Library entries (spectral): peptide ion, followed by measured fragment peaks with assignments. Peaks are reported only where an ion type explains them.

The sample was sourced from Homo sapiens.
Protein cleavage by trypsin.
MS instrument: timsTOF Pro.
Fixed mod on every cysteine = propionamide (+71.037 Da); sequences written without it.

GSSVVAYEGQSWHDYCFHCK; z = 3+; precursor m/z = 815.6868
286.174 4 internal SVV
303.167 16 a4
313.154 28 b4-H2O
331.162 29 b4
402.236 19 a5
412.221 22 b5-H2O
430.231 20 b5
458.215 5 y3
473.271 5 a6
483.258 20 b6-H2O
501.268 12 b6
646.315 4 b7-H2O
681.781 5 y9-H2O++
690.782 5 y9++
779.337 5 y5
810.019 6 p-NH3+++
826.845 14 y12++
891.367 25 y13++
942.394 5 y6
963.888 5 y14-H2O++
972.893 76 y14++
999.412 5 y15-H2O++
1008.414 91 y15++
1057.426 8 y7
1057.946 69 y16++
1058.449 100 y16++ iso1
1107.482 12 y17++
1150.986 6 y18++
1194.489 8 y8
Confidence in the match: 0.99

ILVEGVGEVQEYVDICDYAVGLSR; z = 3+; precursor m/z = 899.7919
228.136 5 internal VQ
262.155 14 y2
375.240 7 y3
432.256 57 y4
453.146 9 internal CDY
455.289 6 b4
494.303 10 b5-H2O
507.208 7 internal EYVD
512.309 13 b5
531.329 35 y5
584.303 8 y10++
602.361 49 y6
611.376 28 b6
668.398 6 b7
765.424 47 y7
797.440 37 b8
880.451 65 y8
896.509 28 b9
1024.564 12 b10
1054.499 100 y9
1153.608 35 b11
1167.585 11 y10
1282.611 47 y11
1316.682 5 b12
1381.683 12 y12
1415.743 5 b13
1530.768 11 b14
Confidence in the match: 0.99

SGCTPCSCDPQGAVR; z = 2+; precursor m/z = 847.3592
319.108 11 b3
345.225 3 y3
402.247 12 y4
420.156 11 b4
627.356 55 y6
637.786 100 y11++
648.211 14 internal PCSCD
679.307 6 y12-H2O++
679.796 5 y12-NH3++
688.311 21 y12++
691.259 5 b6
742.385 19 y7
775.337 14 y13++
838.352 8 p-H2O++
916.432 9 y8
952.335 4 b8
1003.463 16 y9
1067.359 4 b9
1274.556 52 y11
Confidence in the match: 0.99